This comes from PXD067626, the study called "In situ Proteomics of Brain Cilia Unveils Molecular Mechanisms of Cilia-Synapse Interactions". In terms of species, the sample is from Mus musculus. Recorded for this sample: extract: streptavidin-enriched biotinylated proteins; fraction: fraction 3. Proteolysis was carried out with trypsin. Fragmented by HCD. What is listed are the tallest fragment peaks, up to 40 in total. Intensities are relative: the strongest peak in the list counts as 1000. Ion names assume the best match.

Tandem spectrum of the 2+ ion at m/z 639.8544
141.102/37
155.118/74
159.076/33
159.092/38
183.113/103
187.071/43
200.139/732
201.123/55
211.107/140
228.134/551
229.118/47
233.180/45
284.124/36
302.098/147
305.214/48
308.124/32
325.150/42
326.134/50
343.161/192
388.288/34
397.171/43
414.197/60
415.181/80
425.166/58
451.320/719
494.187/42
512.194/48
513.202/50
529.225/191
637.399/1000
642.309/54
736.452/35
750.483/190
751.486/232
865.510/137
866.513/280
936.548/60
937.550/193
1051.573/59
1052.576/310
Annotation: 159.076 [DA-CO internal] | 159.092 [Imm-W] | 187.071 [DA internal] | 200.139 [a(2)] | 201.123 [LD-CO internal] | 211.107 [b(2)-NH3] | 228.134 [b(2)] | 229.118 [LD internal] | 302.098 [DAD internal] | 305.214 [cleaved tag] | 325.150 [b(3)-H2O] | 326.134 [b(3)-NH3] | 343.161 [b(3)] | 397.171 [b(4)-NH3] | 414.197 [b(4)] | 415.181 [LDAD internal] | 451.320 [y(1)] | 512.194 [b(5)-NH3] | 529.225 [b(5)] | 637.399 [y(2)] | 642.309 [b(6)] | 750.483 [y(3)] | 865.510 [y(4)] | 936.548 [y(5)] | 1051.573 [y(6)]
Best hit: NLDADIWK(tmtpro) (0.99)
Formula: C52[13C]7H92N12[15N]2O17
Monoisotopic mass: 1277.6940 Da
Mass error: +0.2 ppm
Bond coverage: 6 of 7
Source protein: E3 ubiquitin-protein ligase UBR4 (Ubr4, A2AN08)
Protein positions: 4701-4708
Organism: Mus musculus